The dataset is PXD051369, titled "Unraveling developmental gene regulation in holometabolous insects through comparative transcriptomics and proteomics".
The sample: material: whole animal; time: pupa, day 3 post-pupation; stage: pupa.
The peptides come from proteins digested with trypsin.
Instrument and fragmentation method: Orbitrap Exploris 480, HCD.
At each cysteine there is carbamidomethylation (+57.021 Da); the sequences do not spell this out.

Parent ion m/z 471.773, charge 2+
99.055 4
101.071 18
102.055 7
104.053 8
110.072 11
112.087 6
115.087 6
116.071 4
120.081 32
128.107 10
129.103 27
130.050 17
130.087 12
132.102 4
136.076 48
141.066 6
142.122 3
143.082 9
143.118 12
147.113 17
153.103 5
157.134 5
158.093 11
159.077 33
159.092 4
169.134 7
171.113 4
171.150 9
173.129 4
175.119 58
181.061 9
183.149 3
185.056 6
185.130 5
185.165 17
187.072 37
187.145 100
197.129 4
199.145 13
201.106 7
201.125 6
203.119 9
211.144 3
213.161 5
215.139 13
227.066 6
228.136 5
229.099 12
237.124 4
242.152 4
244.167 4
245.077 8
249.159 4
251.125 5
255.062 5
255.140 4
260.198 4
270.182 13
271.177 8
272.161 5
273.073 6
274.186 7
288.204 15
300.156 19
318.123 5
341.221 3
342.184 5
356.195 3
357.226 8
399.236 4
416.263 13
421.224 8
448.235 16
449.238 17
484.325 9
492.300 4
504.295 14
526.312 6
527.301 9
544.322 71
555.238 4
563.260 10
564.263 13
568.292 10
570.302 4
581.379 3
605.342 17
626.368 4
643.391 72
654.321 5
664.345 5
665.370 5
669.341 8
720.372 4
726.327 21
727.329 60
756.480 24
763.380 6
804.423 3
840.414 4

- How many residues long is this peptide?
  The peptide has 8 residues.

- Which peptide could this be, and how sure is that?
  DALVQQLR - 99%

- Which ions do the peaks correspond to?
  643.391 = y5+, 544.322 = y4+, 175.119 = y1+, 187.072 = b2+, 159.077 = a2+, 756.480 = y6+, 300.156 = b3+, 101.071 = imm. Q, 288.204 = y2+, 416.263 = y3+, 158.093 = y1-NH3+, 527.301 = y4-NH3+, 271.177 = y2-NH3+, 112.087 = imm. R-NH3, 526.312 = y4-H2O+, 272.161 = a3+, 626.368 = y5-NH3+, 399.236 = y3-NH3+, 341.221 = internal-LVQ, 356.195 = internal-VQQ

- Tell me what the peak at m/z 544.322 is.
  m/z 544.322: y4+, the last 4 residues (QQLR), charge 1+.